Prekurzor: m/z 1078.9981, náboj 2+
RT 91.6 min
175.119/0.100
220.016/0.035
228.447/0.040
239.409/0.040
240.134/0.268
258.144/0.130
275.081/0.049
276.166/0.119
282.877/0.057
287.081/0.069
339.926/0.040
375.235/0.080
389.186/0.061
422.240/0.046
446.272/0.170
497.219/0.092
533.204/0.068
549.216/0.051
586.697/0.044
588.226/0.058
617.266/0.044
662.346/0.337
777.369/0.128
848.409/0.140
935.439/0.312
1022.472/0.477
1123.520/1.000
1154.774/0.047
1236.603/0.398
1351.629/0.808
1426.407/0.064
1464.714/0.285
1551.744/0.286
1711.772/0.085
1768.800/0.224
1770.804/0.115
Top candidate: GSLMGC[+57.0215]SIDITSSADSEAVTR - very high
PTMs: carbamidomethylation on C6 | Formula: C85H145N25O36S2 | Error: +4.2 ppm | Intensity explained: 86% | Backbone bonds with an ion: 17 of 20 | Protein match: Calpain-2 catalytic subunit (CAPN2, A0A671TFU1) | Order not shown by the fragments: G1-L3, S16-E17
Ion assignments: 1123.520: y11, 1351.629: y13, 1022.472: y10, 1236.603: y12, 662.346: y6, 935.439: y9, 1551.744: y15, 1464.714: y14, 240.134: b3-H2O, 1768.800: y17, 446.272: y4, 848.409: y8, 258.144: b3, 777.369: y7, 276.166: y2, 175.119: y1, 1711.772: y16, 375.235: y3, 389.186: b4, 588.226: b6-H2O

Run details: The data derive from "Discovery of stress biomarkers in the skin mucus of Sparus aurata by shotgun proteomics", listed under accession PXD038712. organism=Sparus aurata. The sample: material: skin mucus; treatment: hypoxia. Proteins were cut into peptides with trypsin. MS used: Q Exactive.